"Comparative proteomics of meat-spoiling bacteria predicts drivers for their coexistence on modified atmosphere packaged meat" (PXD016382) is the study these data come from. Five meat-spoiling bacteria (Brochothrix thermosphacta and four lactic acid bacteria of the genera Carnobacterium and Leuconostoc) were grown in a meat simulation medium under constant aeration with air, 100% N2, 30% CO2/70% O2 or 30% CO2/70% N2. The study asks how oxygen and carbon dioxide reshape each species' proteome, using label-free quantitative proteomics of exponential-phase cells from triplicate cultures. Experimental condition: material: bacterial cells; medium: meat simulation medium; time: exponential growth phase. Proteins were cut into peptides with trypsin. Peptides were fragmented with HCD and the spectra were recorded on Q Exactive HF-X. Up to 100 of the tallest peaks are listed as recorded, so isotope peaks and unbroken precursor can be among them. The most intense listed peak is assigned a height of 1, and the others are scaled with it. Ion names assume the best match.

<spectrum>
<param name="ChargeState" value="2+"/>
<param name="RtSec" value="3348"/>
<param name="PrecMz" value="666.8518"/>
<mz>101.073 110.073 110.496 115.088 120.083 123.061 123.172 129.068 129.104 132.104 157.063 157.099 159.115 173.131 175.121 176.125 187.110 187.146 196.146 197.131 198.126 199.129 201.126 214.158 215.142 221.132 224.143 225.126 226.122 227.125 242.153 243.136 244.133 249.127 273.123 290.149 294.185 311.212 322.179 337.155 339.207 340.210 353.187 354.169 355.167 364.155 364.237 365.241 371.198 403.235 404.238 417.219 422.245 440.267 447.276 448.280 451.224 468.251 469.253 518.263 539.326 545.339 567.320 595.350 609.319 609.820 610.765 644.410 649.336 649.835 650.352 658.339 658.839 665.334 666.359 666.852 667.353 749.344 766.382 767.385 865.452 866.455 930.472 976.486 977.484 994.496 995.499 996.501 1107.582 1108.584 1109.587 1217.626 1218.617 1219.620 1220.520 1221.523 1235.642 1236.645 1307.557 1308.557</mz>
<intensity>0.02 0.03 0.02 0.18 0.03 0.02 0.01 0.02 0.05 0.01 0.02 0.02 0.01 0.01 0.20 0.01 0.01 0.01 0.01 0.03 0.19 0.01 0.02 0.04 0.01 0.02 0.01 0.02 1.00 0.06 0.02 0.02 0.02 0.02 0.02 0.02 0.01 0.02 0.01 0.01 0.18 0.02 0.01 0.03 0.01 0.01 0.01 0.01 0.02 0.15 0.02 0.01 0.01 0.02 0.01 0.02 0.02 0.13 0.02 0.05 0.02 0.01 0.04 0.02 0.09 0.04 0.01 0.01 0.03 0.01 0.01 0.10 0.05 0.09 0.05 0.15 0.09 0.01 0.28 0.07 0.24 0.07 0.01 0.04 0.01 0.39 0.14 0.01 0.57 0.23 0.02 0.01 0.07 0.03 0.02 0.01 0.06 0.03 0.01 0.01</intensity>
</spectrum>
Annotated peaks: imm(Q) (101.073); imm(F) (120.083); int. VT-28 (173.131); y1 (175.121); y1 isotope (176.125); a2 (198.126); a2 isotope (199.129); int. VT (201.126); int. QI-28 (214.158); int. IE-28 (215.142); int. TF-28 (221.132); int. IE-18 (225.126); b2 (226.122); b2 isotope (227.125); int. QI (242.153); int. IE (243.136); int. TF (249.127); y2-17 (273.123); y2 (290.149); a3 (311.212); b3-17 (322.179); b3 (339.207); b3 isotope (340.210); int. QIE-18 (353.187); int. TFD (364.155); int. QIE (371.198); y3 (403.235); y3 isotope (404.238); b4-17 (451.224); b4 (468.251); b4 isotope (469.253); y4 (518.263); a5 (539.326); b5 (567.320); y10-18(2+) (609.319); y10-18(2+) isotope (609.820); p-17(2+) (658.339); p-17(2+) isotope (658.839); p(2+) (666.852); p(2+) isotope (667.353); y6 (766.382); y6 isotope (767.385); y7 (865.452); y7 isotope (866.455); b8 (930.472); y8-18 (976.486); y8-18 isotope (977.484); y8 (994.496); y8 isotope (995.499); y8 2nd isotope (996.501); y9 (1107.582); y9 isotope (1108.584); y9 2nd isotope (1109.587); y10-18 (1217.626); y10-17 (1218.617); y10-17 isotope (1219.620); y10 (1235.642); y10 isotope (1236.645)
Candidate: PQIEVTFDIDR
ID confidence: 99%
Mods: none
Calculated monoisotopic mass: 1331.6721 Da
Explained intensity: 85%
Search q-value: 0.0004
Neutral mass: 1331.689 Da
Termini: one end was not made by the enzyme
Order taken from the database: T6-F7